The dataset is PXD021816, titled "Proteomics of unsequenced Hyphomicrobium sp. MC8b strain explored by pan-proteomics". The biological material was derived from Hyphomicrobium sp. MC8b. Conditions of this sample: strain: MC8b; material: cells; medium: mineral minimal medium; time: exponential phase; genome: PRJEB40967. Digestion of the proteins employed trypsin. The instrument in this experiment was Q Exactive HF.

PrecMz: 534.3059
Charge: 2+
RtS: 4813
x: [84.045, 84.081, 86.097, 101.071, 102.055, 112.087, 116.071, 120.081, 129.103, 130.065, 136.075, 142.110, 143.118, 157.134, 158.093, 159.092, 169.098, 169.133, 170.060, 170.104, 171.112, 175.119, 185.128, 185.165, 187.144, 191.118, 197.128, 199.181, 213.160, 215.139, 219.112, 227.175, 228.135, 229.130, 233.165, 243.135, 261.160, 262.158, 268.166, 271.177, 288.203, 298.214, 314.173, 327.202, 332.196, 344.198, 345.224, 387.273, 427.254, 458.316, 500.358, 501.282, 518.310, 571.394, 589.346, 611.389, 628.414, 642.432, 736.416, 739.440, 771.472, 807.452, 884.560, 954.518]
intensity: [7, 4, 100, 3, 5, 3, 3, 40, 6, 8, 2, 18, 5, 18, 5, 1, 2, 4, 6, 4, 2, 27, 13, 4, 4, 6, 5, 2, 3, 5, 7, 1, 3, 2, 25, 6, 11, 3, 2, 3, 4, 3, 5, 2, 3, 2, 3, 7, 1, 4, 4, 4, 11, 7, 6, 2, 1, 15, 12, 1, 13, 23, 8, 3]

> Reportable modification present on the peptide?
No modification to report.

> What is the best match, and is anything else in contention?
IFAFAPVFR
Estimated probability: 0.99

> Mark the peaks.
{"86.10": "imm. L/I", "112.09": "imm. R-NH3", "120.08": "imm. F", "158.09": "y1-NH3", "169.10": "internal AP", "169.13": "internal PV-CO", "175.12": "y1", "191.12": "internal FA-CO", "197.13": "internal PV", "219.11": "internal FA", "233.17": "a2", "261.16": "b2", "268.17": "internal APV", "332.20": "b3", "344.20": "internal PVF", "501.28": "y4-NH3", "518.31": "y4", "589.35": "y5", "736.42": "y6", "807.45": "y7", "954.52": "y8"}

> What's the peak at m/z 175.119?
The peak at m/z 175.119 belongs to y1, i.e. the last residue (R), charge 1+.

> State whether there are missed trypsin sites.
No, none.